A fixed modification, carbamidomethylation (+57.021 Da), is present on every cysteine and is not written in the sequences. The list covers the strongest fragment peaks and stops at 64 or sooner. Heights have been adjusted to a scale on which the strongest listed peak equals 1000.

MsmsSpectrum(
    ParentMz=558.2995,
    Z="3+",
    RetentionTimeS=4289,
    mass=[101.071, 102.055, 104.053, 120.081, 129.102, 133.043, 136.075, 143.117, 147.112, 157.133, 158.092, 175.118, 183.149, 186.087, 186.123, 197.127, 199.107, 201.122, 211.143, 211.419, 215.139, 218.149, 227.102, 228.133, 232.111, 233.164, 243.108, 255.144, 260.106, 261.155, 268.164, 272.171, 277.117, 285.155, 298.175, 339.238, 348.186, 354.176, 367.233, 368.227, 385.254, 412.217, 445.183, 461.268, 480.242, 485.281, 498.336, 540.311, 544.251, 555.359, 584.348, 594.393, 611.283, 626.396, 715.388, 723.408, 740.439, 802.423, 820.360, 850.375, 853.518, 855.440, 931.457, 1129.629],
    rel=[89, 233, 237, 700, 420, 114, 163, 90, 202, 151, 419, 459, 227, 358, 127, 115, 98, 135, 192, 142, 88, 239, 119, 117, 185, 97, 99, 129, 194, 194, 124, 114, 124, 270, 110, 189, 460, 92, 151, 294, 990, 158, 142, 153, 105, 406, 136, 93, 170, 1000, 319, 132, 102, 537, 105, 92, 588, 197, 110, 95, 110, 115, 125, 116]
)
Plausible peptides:
1. NAVCVFELNAGIPLR - 99%
Mods: only the fixed ones | Molecular formula: C74H121N21O21S | Calculated monoisotopic mass: 1671.8767 Da | Explained intensity: 57% | Residues whose order the peaks leave open: N1-A2, F6-E7, P13-L14
Peak identities:
| m/z | ion |
|---|---|
| 175.118 | y1 |
| 385.254 | y3 |
| 498.336 | y4 |
| 555.359 | y5 |
| 626.396 | y6 |
| 740.439 | y7 |
| 853.518 | y8 |
| 1129.629 | y10 |
| 186.087 | b2 |
| 285.155 | b3 |
| 445.183 | b4 |
| 544.251 | b5 |
| 820.360 | b7 |
| 368.227 | y3-NH3 |
| 723.408 | y7-NH3 |
| 158.092 | a2 |
| 183.149 | int. IP-CO |
| 211.143 | int. IP |
| 228.133 | int. LN |
| 232.111 | int. VC-CO |
| 243.108 | int. NAG |
| 260.106 | int. VC |
| 268.164 | int. GIP |
| 277.117 | int. FE |
| 102.055 | imm. E |
| 120.081 | imm. F |
| 133.043 | imm. C(cam) |

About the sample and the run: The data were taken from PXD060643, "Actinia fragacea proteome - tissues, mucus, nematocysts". The sample was obtained from Actinia fragacea. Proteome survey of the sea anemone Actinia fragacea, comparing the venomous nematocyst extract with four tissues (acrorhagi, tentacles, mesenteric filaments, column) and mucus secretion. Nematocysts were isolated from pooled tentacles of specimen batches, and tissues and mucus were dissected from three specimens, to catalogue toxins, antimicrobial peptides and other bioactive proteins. Cleaved with trypsin. Recorded on Q Exactive HF.